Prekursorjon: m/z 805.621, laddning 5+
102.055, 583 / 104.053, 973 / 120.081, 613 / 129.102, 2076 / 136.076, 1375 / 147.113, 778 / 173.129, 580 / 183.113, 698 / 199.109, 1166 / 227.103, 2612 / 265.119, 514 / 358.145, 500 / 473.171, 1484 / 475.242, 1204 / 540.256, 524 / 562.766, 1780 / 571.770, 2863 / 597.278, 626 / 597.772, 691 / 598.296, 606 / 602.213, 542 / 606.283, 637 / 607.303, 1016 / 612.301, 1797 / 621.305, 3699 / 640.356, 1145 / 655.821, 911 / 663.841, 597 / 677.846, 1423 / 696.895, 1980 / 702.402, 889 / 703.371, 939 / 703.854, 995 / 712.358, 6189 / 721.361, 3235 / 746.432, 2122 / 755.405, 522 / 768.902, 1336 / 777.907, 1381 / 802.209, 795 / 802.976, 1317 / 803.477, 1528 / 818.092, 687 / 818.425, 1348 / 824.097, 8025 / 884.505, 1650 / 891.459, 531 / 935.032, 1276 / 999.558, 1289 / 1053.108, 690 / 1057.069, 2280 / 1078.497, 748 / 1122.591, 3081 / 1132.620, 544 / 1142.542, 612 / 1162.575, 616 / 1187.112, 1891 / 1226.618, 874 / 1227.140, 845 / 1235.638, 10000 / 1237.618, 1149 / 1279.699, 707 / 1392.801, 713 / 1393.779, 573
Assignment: EYKHPAGLMDVLSIPEMDETYLVLFDESGRISLKK, firm
Calculated monoisotopic mass: 4023.0373 Da
Share of listed intensity explained: 83%
Cleavages seen: 17 of 34
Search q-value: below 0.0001
Source protein: Small ribosomal subunit protein eS4 (rps4e, P62428)
Observed mass: 4023.069 Da
Residues whose order the peaks leave open: E1-D10, D26-K34
Fragment annotation: a1 at 102.06, imm. M at 104.05, imm. F at 120.08, y1-H2O at 129.10, imm. Y at 136.08, y1 at 147.11, internal PE-CO at 199.11, internal PE at 227.10, a2 at 265.12, internal PEM at 358.15, internal PEMD at 473.17, b4-H2O at 540.26, b10-H2O²⁺ at 562.77, b10²⁺ at 571.77, internal PEMDE at 602.21, b11-H2O²⁺ at 612.30, b11²⁺ at 621.31, y11²⁺ at 640.36, b12²⁺ at 677.85, y12²⁺ at 696.90, b13-H2O²⁺ at 712.36, b13²⁺ at 721.36, y13²⁺ at 746.43, b14-H2O²⁺ at 768.90, b14²⁺ at 777.91, prec-NH3⁵⁺ at 802.21, y14²⁺ at 802.98, y14²⁺ isotope at 803.48, y21³⁺ at 824.10, y15²⁺ at 884.51, y16²⁺ at 935.03, y17²⁺ at 999.56, y18²⁺ at 1057.07, b19²⁺ at 1078.50, y19²⁺ at 1122.59, y10 at 1132.62, b10 at 1142.54, y20²⁺ at 1187.11, y21-H2O²⁺ at 1226.62, y21-NH3²⁺ at 1227.14, y21²⁺ at 1235.64, y11 at 1279.70, y12 at 1392.80

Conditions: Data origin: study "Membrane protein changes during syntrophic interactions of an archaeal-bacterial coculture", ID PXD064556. The study's record names Nitratidesulfovibrio vulgaris str. Hildenborough and Methanococcus maripaludis S2. Recorded for this sample: treatment: monoculture; material: whole cells; medium: CCMA medium, anaerobic, 37 °C; time: stationary phase. Digestion was done with trypsin. Instrument and fragmentation method: Orbitrap Exploris 480, HCD.